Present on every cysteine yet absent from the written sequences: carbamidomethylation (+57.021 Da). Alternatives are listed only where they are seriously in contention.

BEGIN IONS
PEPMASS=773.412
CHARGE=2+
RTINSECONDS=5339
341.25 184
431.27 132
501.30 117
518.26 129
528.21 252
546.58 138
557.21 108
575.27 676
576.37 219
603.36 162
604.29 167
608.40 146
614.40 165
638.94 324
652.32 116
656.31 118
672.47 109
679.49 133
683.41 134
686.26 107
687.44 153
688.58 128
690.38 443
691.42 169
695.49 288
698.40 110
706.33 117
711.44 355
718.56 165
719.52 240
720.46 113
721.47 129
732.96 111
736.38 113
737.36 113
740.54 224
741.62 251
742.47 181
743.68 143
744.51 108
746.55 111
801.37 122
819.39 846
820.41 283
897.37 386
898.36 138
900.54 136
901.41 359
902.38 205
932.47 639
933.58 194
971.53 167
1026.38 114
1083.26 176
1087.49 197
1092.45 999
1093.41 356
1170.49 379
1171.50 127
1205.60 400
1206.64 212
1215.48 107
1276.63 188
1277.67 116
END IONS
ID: GVIALCIEDGSIHR[Label:13C(6)]
How sure: firm
Modifications: a heavy SILAC label on R14
Elemental formula: C59[13C]6H110N20O21S
Calculated mass: 1544.8076 Da
Backbone bonds with an ion: 10 of 13
Protein match: Succinate dehydrogenase [ubiquinone] flavoprotein subunit, mitochondrial (SDHA, P31040)
Location: 233-246
Protein's organism: Homo sapiens
Residues the ladder does not order: G1-V2, I12-R14
Identified fragments: 431.27 y3, 518.26 y4, 575.27 y5, 690.38 y6, 819.39 y7, 932.47 y8, 1092.45 y9, 1205.60 y10, 603.36 y10^2+, 1276.63 y11, 638.94 y11^2+, 695.49 y12^2+, 341.25 b4, 614.40 b6, 971.53 b9, 501.30 y4-NH3, 801.37 y7-H2O, 1087.49 a11, 576.37 y5 isotope, 691.42 y6 isotope, 820.41 y7 isotope, 933.58 y8 isotope, 1093.41 y9 isotope, 1206.64 y10 isotope, 1277.67 y11 isotope

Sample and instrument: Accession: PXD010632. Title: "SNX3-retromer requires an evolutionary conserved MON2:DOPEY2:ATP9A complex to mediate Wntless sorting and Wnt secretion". The sample under study is from Homo sapiens. Sample conditions: strain: RPE-1; material: cell lysate; extract: GFP nanotrap immunoprecipitation; silac channels: GFP (light), GFP-SNX3 (medium), GFP-SNX12 (heavy). Enzyme used for proteolysis: trypsin. Instrument: LTQ Orbitrap Velos, CID. MS2 resolution: low (0.5 m/z tolerance).